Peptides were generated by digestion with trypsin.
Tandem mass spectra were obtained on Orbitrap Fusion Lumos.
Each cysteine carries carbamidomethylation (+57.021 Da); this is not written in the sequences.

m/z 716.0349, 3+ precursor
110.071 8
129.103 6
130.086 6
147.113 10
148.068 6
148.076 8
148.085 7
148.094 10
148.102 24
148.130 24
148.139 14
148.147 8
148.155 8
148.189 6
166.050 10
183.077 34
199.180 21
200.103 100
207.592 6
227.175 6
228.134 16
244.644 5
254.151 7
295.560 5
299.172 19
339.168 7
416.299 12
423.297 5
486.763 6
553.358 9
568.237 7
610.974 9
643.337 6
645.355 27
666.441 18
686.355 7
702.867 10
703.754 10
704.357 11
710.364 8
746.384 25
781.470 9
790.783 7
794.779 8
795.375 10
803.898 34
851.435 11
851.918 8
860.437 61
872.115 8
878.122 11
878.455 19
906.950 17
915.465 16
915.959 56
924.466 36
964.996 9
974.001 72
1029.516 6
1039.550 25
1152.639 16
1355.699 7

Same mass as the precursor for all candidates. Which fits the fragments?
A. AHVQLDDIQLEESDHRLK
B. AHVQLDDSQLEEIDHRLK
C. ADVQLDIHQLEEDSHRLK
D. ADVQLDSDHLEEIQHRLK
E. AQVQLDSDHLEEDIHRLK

E
The b and y ions that match come to 3 for A, 6 for B, 3 for C, 3 for D and 16 for E.

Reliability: near certain
Assignments: immonium H 110.07; y1-H2O 129.10; y1-NH3 130.09; y1 147.11; b2-NH3 183.08; b2 200.10; internal-QV 228.13; b3 299.17; y3 416.30; y4 553.36; y10^2 645.36; y5 666.44; y11^2 702.87; precursor-NH3^3 710.36; y12^2 746.38; y6 781.47; y13-NH3^2 795.38; y13^2 803.90; y14-H2O^2 851.44; y14-NH3^2 851.92; y14^2 860.44; y15-H2O^2 915.47; y15-NH3^2 915.96; y15^2 924.47; y16-H2O^2 965.00; y16^2 974.00; y17-NH3^2 1029.52; y8 1039.55; y9 1152.64